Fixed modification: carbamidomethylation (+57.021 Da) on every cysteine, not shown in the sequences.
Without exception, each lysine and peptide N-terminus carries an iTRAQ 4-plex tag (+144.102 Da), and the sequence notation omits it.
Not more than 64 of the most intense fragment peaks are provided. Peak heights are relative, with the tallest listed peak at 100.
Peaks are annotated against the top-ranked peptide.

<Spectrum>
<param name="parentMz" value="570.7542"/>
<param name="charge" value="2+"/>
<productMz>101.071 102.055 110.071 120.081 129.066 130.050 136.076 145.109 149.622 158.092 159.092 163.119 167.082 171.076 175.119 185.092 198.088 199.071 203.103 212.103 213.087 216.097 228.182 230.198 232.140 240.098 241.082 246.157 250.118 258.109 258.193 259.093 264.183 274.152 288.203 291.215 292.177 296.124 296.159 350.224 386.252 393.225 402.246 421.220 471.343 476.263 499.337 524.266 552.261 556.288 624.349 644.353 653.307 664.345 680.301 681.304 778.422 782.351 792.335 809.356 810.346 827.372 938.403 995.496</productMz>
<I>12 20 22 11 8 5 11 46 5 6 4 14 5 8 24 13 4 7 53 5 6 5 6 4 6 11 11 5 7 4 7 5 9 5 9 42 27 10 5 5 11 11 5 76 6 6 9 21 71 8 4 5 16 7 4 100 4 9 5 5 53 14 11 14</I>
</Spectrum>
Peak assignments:
101.071  Imm-Q
102.055  Imm-E
120.081  Imm-F
145.109  cleaved tag
185.092  y2-H2O
198.088  int. QS-H2O
203.103  y2
216.097  int. QS
240.098  int. EQ-H2O
241.082  int. EE-H2O
258.109  int. EQ
259.093  int. EE
264.183  a1
292.177  b1
393.225  a2
421.220  b2
524.266  a3
552.261  b3
653.307  a4
681.304  b4
782.351  a5
792.335  b5-H2O
810.346  b5
938.403  b6
ID: FEMEEQSP
Posterior probability: 0.98
PTMs: only the fixed ones
Calculated mass: 1139.4927 Da
Precursor error: +1.0 ppm
Intensity explained: 64%
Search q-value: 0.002
Source protein: Insulin-like peptide INSL6 (Insl6, Q9QY05)
Position in protein: 53-60
Neutral mass: 1139.494 Da
Order taken from the database: S7-P8

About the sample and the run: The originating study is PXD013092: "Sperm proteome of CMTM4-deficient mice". The analysed material came from Mus musculus. Conditions of this sample: material: sperm; itraq mix: Cmtm4 knockout and wild type. Cleavage enzyme: trypsin. The instrument used was Q Exactive.